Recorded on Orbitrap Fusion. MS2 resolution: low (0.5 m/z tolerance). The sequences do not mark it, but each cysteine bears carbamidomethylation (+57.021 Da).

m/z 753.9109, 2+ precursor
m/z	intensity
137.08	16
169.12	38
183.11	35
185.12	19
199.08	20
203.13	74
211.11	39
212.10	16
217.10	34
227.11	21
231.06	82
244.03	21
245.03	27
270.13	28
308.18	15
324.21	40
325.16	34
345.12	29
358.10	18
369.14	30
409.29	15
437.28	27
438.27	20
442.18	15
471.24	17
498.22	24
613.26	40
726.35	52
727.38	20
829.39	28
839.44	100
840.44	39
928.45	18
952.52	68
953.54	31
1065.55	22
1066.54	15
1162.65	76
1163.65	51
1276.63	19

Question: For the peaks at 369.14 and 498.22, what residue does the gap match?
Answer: The two peaks differ by 129.08; this matches glutamate (E), residue mass 129.04.

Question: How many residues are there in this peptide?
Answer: Its length is 13 residues.

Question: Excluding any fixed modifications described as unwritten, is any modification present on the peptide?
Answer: Yes, it carries a heavy SILAC label on K13.

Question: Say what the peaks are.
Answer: y1-18 (137.08) | a2 (203.13) | b2 (231.06) | y2 (270.13) | b3 (345.12) | y3 (369.14) | b4 (442.18) | y4 (498.22) | y5 (613.26) | y6 (726.35) | y6 isotope (727.38) | y7 (839.44) | y7 isotope (840.44) | y8 (952.52) | y8 isotope (953.54) | y9 (1065.55) | y9 isotope (1066.54) | y10 (1162.65) | y10 isotope (1163.65) | y11 (1276.63)

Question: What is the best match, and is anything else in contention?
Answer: TENPLILIDEVDK(+8) (99%)

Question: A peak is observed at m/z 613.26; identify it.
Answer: The peak at m/z 613.26 belongs to y5, i.e. the last 5 residues (DEVDK), charge 1+.

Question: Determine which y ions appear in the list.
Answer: y2, y3, y4, y5, y6, y7, y8, y9, y10 and y11.

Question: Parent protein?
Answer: Lon protease homolog, mitochondrial (LONP1, P36776), residues 582 to 594.